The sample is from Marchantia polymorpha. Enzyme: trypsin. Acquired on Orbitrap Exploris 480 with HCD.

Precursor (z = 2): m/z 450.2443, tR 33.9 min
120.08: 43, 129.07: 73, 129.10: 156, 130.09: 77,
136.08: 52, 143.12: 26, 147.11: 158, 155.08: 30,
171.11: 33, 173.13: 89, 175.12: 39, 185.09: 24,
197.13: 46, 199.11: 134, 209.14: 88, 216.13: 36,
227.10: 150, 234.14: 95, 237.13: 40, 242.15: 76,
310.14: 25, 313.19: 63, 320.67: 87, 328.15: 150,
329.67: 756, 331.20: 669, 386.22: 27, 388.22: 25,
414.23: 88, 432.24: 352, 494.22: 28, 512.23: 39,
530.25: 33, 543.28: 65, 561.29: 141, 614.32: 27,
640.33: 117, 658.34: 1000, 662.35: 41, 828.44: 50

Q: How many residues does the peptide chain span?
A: 9 residues in total.

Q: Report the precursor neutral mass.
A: Computed: 898.474 Da. Method: (m/z − 1.00728) × 2.

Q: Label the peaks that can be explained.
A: 147.11: y1 +K, 234.14: y2 +S, 331.20: y3 +P, 432.24: y4 +T, 561.29: y5 +E, 658.34: y6 +P, 329.67: y6++, 386.22: y7++ +L, 828.44: y8 +G, 129.07: b2 +AG, 242.15: b3 +L, 129.10: y1-H2O, 130.09: y1-NH3, 216.13: y2-H2O, 313.19: y3-H2O, 414.23: y4-H2O, 543.28: y5-H2O, 640.33: y6-H2O, 320.67: y6-H2O++, 143.12: internal GL-CO, 171.11: internal GL, 185.09: internal PS, 199.11: internal TP, 227.10: internal PE, 310.14: internal PET-H2O, 328.15: internal PET, 512.23: internal PETPS

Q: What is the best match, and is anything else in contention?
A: AGLPETPSK [99%]

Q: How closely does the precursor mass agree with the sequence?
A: The calculated m/z is 450.2453, so the error is -2.2 ppm.

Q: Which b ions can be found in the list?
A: b2 and b3.

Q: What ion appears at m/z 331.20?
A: m/z 331.20 is due to y3, that is, the last 3 residues (PSK), charge 1+.